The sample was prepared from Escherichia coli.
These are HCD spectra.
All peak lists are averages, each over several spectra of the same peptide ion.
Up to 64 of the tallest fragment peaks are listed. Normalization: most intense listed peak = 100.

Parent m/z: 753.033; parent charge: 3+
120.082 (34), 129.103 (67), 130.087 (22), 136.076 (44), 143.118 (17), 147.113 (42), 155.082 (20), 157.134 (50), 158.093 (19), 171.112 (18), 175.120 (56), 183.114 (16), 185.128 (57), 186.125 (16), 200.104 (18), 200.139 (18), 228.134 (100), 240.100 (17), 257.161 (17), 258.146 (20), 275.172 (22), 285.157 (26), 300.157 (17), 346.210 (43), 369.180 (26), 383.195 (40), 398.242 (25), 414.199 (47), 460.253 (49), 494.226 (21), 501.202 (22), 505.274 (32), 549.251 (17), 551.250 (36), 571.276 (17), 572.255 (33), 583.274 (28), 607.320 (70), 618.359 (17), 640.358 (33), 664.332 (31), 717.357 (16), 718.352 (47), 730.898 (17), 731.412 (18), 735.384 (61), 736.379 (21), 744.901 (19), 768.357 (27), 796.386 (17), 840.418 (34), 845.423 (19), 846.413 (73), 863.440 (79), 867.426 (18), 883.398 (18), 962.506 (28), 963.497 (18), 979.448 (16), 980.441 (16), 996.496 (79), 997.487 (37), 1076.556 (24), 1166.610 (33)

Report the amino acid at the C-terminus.
K = lysine.

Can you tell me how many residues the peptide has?
21 amino acid residues.

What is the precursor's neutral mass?
2256.077 Da, i.e. (m/z − 1.00728) × 3.

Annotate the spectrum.
| m/z | ion |
|---|---|
| 147.113 | y1 |
| 275.172 | y2 |
| 346.210 | y3 |
| 460.253 | y4 |
| 607.320 | y5 |
| 735.384 | y6 |
| 863.440 | y7 |
| 962.506 | y8 |
| 1076.556 | y9 |
| 845.423 | y15^2 |
| 185.128 | b2 |
| 300.157 | b3 |
| 414.199 | b4 |
| 796.386 | b8 |
| 867.426 | b9 |
| 129.103 | y1-H2O |
| 130.087 | y1-NH3 |
| 257.161 | y2-H2O |
| 258.146 | y2-NH3 |
| 718.352 | y6-NH3 |
| 846.413 | y7-NH3 |
| 494.226 | b5-NH3 |
| 551.250 | b6-NH3 |
| 664.332 | b7-NH3 |
| 157.134 | a2 |
| 143.118 | GI-CO internal |
| 155.082 | PG internal |
| 171.112 | GI internal |
| 200.104 | AQ internal |
| 200.139 | VQ-CO internal |
| 228.134 | VQ internal |
| 285.157 | ANV internal |
| 383.195 | PGID internal |
| 583.274 | PGIDAE internal |
| 120.082 | imm(F) |
| 736.379 | y6 13C |
| 963.497 | y8 13C |

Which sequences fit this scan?
LADNPGIDAENANVQQFNAQK
Estimated probability: 0.99

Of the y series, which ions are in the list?
y1, y2, y3, y4, y5, y6, y7, y8, y9 and y15.